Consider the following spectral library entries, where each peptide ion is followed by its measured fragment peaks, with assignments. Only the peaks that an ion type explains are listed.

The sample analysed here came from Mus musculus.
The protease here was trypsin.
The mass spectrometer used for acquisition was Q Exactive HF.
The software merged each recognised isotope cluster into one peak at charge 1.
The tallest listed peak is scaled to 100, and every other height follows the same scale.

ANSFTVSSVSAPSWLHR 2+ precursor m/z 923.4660
175.119 11 y1
186.088 6 b2
249.124 2 int FT
255.109 6 b3-18
273.119 11 b3
312.178 2 y2
402.177 3 b4-18
425.262 7 y3
602.292 3 b6-18
795.429 49 y6
866.464 17 y7
953.496 67 y8
1052.564 22 y9
1139.594 35 y10
1226.628 100 y11
1325.696 24 y12
1426.747 18 y13
Probability correct: 99%